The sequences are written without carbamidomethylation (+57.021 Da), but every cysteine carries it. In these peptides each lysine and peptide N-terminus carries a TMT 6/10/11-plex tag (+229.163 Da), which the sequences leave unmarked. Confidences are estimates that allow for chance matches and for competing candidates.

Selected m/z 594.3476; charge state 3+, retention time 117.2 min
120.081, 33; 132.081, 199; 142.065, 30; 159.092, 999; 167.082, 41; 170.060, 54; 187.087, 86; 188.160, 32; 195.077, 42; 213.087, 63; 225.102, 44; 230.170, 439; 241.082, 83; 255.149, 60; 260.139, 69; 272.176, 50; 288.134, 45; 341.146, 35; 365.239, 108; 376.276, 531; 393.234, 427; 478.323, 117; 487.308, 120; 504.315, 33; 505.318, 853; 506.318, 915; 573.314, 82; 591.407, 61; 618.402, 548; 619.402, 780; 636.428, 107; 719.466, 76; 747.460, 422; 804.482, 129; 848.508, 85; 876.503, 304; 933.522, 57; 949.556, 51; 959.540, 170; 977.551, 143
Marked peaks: y1 at 376.276, y2 at 505.318, y3 at 618.402, y4 at 804.482, b1 at 393.234, b2 at 506.318, b3 at 619.402, b4 at 747.460, b5 at 876.503, b6 at 977.551, y2-18 at 487.308, b6-18 at 959.540, a1 at 365.239, a2 at 478.323, a3 at 591.407, a4 at 719.466, a5 at 848.508, a6 at 949.556, TW-28 internal at 260.139, TW internal at 288.134, immonium W at 159.092, cleaved tag at 230.170
Leading candidate: YLLQETWLEK
Probability correct: 99%
Chemical formula: C79[13C]8H135N15[15N]2O22; Calculated monoisotopic mass: 1780.0177 Da; Precursor error: +1.9 ppm; Backbone bonds with an ion: 9 of 9; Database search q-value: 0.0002; Precursor neutral mass: 1780.021 Da

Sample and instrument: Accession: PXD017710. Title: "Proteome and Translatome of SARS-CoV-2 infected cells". In terms of species, the sample is from Homo sapiens. Sample details: run type: fraction series; material: cells; fraction: 5. Protease used: trypsin. Instrument used: Q Exactive HF. Fragmentation used: HCD.